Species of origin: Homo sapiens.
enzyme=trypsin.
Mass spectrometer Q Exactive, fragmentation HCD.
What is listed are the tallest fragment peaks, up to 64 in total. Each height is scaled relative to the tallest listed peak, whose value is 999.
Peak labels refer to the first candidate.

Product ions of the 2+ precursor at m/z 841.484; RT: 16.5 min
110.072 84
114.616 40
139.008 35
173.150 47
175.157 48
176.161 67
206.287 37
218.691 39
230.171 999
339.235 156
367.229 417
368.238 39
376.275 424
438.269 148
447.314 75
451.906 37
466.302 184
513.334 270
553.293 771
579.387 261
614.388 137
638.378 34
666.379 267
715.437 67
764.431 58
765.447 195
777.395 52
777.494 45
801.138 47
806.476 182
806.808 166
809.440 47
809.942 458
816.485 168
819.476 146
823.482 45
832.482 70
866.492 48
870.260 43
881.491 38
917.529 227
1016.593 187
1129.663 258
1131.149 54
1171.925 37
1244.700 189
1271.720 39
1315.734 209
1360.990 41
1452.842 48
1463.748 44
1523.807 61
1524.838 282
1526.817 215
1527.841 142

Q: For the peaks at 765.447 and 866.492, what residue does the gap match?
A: The two peaks differ by 101.045; this matches threonine (T), residue mass 101.048.

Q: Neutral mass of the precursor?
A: 1680.953 Da, calculated as (m/z − 1.00728) × 2.

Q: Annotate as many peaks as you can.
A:
376.275 y1 +K[+229.1629]
513.334 y2 +H
614.388 y3 +T
715.437 y4 +T
816.485 y5 +T
917.529 y6 +T
1016.593 y7 +V
1129.663 y8 +I
1244.700 y9 +D
1315.734 y10 +A
367.229 b1 +[+229.1629]-H
438.269 b2 +A
553.293 b3 +D
666.379 b4 +I
765.447 b5 +V
866.492 b6 +T
339.235 a1
832.482 prec-H2O++
110.072 imm. H
230.171 tag ion

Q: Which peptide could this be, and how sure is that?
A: [+229.1629]-HADIVTTTTHK[+229.1629]
Reliability: secure
Alternative assignments: nothing close

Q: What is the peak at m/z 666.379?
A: What appears at m/z 666.379 is b4, namely the first 4 residues (HADI), charge 1+.

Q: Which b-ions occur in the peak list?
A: b1, b2, b3, b4, b5 and b6.

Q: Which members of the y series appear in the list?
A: y1, y2, y3, y4, y5, y6, y7, y8, y9 and y10.

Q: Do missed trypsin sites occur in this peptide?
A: Zero missed sites.